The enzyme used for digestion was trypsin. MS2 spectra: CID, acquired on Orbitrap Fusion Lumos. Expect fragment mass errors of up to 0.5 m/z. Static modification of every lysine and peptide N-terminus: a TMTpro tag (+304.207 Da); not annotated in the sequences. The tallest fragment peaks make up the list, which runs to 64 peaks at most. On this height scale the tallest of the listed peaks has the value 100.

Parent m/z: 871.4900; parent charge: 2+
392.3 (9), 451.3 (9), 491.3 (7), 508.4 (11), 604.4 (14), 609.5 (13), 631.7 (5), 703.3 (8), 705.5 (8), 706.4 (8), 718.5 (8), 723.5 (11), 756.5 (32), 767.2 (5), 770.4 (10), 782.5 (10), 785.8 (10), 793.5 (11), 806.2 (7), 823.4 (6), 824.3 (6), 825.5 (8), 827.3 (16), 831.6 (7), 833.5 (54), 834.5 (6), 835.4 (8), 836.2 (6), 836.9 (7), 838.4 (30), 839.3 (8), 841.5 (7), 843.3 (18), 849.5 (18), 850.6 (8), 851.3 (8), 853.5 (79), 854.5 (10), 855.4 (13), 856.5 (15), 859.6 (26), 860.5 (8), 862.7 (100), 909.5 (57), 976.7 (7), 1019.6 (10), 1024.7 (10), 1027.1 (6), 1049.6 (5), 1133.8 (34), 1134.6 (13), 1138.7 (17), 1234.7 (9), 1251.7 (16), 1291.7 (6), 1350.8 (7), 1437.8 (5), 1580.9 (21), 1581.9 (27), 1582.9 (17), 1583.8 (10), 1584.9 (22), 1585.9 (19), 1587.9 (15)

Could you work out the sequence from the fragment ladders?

Precursor: m/z 871.4900; charge: 2+; neutral mass: 1740.965 Da.

The y-ion series, read from the C-terminus, with a start of 19.018 (water plus a proton):
y1 451.3: +432.3 = K(+304.21)
y2 508.4: +57.1 = G
y3 609.5: +101.1 = T
y4 723.5: +114.0 = N
y5 909.5: +186.0 = W
y6 1024.7: +115.2 = D
y7 1138.7: +114.0 = N
y8 1251.7: +113.0 = L/I
y9 1350.8: +99.1 = V
Last y -> MH+ (whole peptide): 391.2 = S with the terminal +304.21

b ladder, starting at 1.007 for a proton, read from the N-terminus:
b1 392.3: +391.3 = S with the terminal +304.21
b3 604.4: +212.1 = a gap consistent with D + P, or L/I + V
b4 718.5: +114.1 = N
b5 833.5: +115.0 = D
b6 1019.6: +186.1 = W
b7 1133.8: +114.2 = N
b8 1234.7: +100.9 = T
b9 1291.7: +57.0 = G
From the final b ion to the whole peptide (MH+ minus water): 432.3 = K(+304.21)

The match is the peptide SVLNDWNTGK. Its calculated mass is 1740.966 Da. The steps do not tell L from I, so the letters chosen there are not shown by the ladders.

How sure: secure, 99%
Explained peaks: 392.3 (b1), 451.3 (y1), 508.4 (y2), 604.4 (b3), 609.5 (y3), 705.5 (y4-H2O), 718.5 (b4), 723.5 (y4), 833.5 (b5), 834.5 (b5 M+1), 862.7 (prec-H2O^2+), 909.5 (y5), 1019.6 (b6), 1024.7 (y6), 1133.8 (b7), 1134.6 (b7 M+1), 1138.7 (y7), 1234.7 (b8), 1251.7 (y8), 1291.7 (b9), 1350.8 (y9)